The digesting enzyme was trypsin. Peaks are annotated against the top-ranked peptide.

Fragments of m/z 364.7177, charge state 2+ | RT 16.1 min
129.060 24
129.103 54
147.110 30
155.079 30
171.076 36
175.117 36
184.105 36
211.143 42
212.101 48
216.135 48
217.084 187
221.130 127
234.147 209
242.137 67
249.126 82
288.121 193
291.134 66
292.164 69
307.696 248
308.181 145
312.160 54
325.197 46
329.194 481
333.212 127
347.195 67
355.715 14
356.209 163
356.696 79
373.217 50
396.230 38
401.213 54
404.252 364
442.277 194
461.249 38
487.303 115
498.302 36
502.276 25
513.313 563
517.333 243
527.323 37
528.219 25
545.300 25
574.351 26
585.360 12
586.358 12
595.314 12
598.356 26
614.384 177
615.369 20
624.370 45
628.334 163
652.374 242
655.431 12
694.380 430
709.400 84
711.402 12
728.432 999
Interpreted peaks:
* 147.11 = y1
* 234.15 = y2
* 333.21 = y3
* 404.25 = y4
* 517.33 = y5
* 614.38 = y6
* 307.70 = y6++
* 212.10 = b2
* 396.23 = b4
* 129.10 = y1-H2O
* 216.14 = y2-H2O
* 184.11 = a2
* 355.72 = precursor-H2O++
* 356.21 = precursor-NH3++
* 728.43 = precursor
Likeliest peptide: NPLAVSK
Est. probability: 0.99
Lower-ranked matches: -
Mods: none; Elemental formula: C32H57N9O10; Calculated monoisotopic mass: 727.4228 Da; Share of listed intensity explained: 41%; Observed mass: 727.421 Da; Residues the ladder does not order: none